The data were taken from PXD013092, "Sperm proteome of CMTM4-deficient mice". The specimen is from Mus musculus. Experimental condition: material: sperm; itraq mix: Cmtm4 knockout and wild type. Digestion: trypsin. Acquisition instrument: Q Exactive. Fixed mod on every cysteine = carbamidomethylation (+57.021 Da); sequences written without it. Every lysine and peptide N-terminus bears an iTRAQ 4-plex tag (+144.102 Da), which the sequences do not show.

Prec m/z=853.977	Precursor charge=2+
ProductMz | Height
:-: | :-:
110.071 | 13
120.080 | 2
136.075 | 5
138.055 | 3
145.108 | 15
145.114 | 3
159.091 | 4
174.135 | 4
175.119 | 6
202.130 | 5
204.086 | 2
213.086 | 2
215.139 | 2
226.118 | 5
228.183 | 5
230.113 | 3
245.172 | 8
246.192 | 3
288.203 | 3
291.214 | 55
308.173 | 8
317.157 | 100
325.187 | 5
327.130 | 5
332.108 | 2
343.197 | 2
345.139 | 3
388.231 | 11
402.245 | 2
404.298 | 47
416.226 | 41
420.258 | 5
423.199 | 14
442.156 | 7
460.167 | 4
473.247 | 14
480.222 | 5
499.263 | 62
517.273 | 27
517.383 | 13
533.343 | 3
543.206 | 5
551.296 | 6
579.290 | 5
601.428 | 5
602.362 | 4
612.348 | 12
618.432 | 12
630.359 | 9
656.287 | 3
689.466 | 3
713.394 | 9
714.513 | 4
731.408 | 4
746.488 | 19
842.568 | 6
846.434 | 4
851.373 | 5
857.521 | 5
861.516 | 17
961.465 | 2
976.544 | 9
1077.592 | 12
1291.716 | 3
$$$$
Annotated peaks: 291.21 -> y1, 404.30 -> y2, 517.38 -> y3, 618.43 -> y4, 689.47 -> y5, 746.49 -> y6, 861.52 -> y7, 976.54 -> y8, 1077.59 -> y9, 1291.72 -> y11, 202.13 -> b1, 317.16 -> b2, 416.23 -> b3, 517.27 -> b4, 630.36 -> b5, 731.41 -> b6, 846.43 -> b7, 961.47 -> b8, 499.26 -> b4-H2O, 612.35 -> b5-H2O, 713.39 -> b6-H2O, 174.14 -> a1, 388.23 -> a3, 602.36 -> a5, 215.14 -> TI internal, 230.11 -> GAT internal, 332.11 -> TN[Deamidated]D internal, 343.20 -> GATI internal, 345.14 -> DGAT internal, 145.11 -> whole tag
Best match: GDVTITN[Deamidated]DGATILK - confident, 99%
Theoretical neutral mass: 1705.9342 Da
Matched intensity: 74%
Backbone bonds with an ion: 13 of 13
Measured neutral mass: 1705.939 Da
Order taken from the database: none